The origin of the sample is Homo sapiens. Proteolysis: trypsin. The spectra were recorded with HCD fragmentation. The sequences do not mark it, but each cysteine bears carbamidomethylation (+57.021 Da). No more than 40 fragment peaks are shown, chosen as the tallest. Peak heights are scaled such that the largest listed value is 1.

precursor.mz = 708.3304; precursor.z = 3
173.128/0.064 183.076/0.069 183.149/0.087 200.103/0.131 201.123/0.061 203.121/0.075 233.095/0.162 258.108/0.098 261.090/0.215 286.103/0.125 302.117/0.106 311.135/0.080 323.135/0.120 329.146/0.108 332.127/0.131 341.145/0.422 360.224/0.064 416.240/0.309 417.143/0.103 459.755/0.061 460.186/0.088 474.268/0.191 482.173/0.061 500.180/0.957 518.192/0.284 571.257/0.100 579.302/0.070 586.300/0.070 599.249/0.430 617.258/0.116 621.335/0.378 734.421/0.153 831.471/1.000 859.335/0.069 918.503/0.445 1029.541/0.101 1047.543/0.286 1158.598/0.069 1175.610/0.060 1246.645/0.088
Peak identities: y3 = 360.224; y4 = 474.268; y5 = 621.335; y6 = 734.421; y7 = 831.471; y7^2 = 416.240; y8 = 918.503; y8^2 = 459.755; y9 = 1047.543; y10 = 1175.610; y11 = 1246.645; b3 = 286.103; b4 = 417.143; b5 = 518.192; b6 = 617.258; y9-H2O = 1029.541; y10-H2O^2 = 579.302; b5-H2O = 500.180; b6-H2O = 599.249; b8-H2O = 859.335; a3 = 258.108; internal-TV-CO = 173.128; internal-AQ = 200.103; internal-TV = 201.123; internal-MT = 233.095; internal-ME = 261.090; internal-EAQ-H2O = 311.135; internal-EAQ = 329.146; internal-MEA = 332.127; internal-MEAQ = 460.186; internal-PLFNN = 586.300
Peptide candidates:
1) (-17.03)-QSSMTVMEAQESPLFNNVK (high, 99%)
Modified residues: cyclisation to pyroglutamate on the N-terminus; Molecular formula: C90H143N23O32S2; Calculated monoisotopic mass: 2121.9711 Da; Precursor mass error: -0.8 ppm; Share of listed intensity explained: 85%; Neutral mass: 2121.969 Da